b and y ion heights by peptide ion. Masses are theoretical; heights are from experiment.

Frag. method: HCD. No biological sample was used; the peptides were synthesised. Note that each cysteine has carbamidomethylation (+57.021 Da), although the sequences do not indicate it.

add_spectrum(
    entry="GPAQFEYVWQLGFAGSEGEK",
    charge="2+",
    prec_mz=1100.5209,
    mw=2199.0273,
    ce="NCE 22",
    mz=np.array([147.1128, 155.0815, 226.1186, 333.1768, 354.1772, 462.2195, 501.2456, 549.2515, 606.2729, 630.2882, 677.3101, 793.3515, 824.3785, 881.4000, 892.4199, 987.9653, 994.4840, 1023.4838, 1078.4993, 1122.5426, 1206.5579, 1308.6219, 1319.6418, 1376.6633, 1407.6903, 1523.7318, 1570.7537, 1594.7689, 1699.7963, 1846.8646]),
    intensity=np.array([4, 2, 2, 12, 18, 3, 11, 5, 28, 17, 30, 22, 16, 78, 64, 9, 43, 3, 35, 46, 28, 100, 39, 7, 35, 10, 23, 14, 16, 19]),
    label=["y1", "b2", "b3", "y3", "b4", "y4", "b5", "y5", "y6", "b6", "y7", "b7", "y8", "y9", "b8", "y17++", "y10", "y18++", "b9", "y11", "b10", "y12", "b11", "b12", "y13", "b13", "y14", "b14", "y15", "y16"]
)

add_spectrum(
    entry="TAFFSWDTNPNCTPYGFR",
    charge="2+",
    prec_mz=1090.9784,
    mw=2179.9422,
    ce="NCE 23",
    mz=np.array([175.1190, 320.1605, 322.1874, 379.2088, 467.2289, 554.2609, 639.3250, 740.3726, 855.3672, 857.8676, 900.4033, 931.4017, 956.4149, 1004.9360, 1014.4462, 1070.4578, 1111.4989, 1225.5419, 1326.5896, 1441.6165, 1542.6318, 1627.6958, 1714.7278]),
    intensity=np.array([15, 15, 4, 19, 11, 7, 56, 26, 15, 7, 7, 7, 15, 15, 7, 30, 100, 22, 19, 22, 7, 7, 7]),
    label=["y1", "b3", "y2", "y3", "b4", "b5", "y5", "y6", "b7", "y14++", "y7", "y15++", "b8", "y16++", "y8", "b9", "y9", "y10", "y11", "y12", "b13", "y13", "y14"]
)

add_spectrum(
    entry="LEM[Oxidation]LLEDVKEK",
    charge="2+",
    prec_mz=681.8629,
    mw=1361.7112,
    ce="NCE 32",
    mz=np.array([147.1128, 243.1339, 276.1554, 390.1693, 404.2504, 430.7398, 487.2819, 503.2534, 503.3188, 560.7996, 618.3457, 625.3209, 745.3801, 747.3883, 860.4724, 959.4754, 973.5565, 1120.5918, 1216.6129, 1249.6344]),
    intensity=np.array([17, 66, 23, 90, 37, 3, 6, 26, 36, 58, 36, 25, 3, 88, 100, 2, 68, 35, 3, 5]),
    label=["y1", "b2", "y2", "b3", "y3", "y7++", "y8++", "b4", "y4", "y9++", "y5", "y10++", "b6", "y6", "y7", "b8", "y8", "y9", "b10", "y10"]
)

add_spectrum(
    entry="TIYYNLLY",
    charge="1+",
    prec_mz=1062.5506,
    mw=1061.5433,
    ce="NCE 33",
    mz=np.array([182.0812, 215.1390, 295.1652, 378.2024, 541.2657, 655.3086, 768.3926, 881.4767]),
    intensity=np.array([3, 100, 16, 92, 19, 29, 58, 5]),
    label=["y1", "b2", "y2", "b3", "b4", "b5", "b6", "b7"]
)

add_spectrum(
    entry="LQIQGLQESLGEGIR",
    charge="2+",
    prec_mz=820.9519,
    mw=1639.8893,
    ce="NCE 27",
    mz=np.array([175.1190, 242.1499, 288.2030, 345.2245, 355.2340, 474.2671, 483.2926, 531.2885, 540.3140, 643.8386, 644.3726, 653.3981, 700.3806, 731.4046, 764.4099, 781.4567, 860.4472, 910.4993, 988.5058, 1101.5898, 1110.6154, 1158.6113, 1286.6699, 1296.6794, 1399.7540]),
    intensity=np.array([9, 100, 27, 13, 20, 17, 6, 22, 10, 14, 9, 7, 28, 22, 5, 4, 28, 2, 44, 16, 1, 85, 53, 1, 49]),
    label=["y1", "b2", "y2", "y3", "b3", "y4", "b4", "y5", "b5", "y12++", "y6", "b6", "y13++", "y7", "y14++", "b7", "y8", "b8", "y9", "y10", "b10", "y11", "y12", "b12", "y13"]
)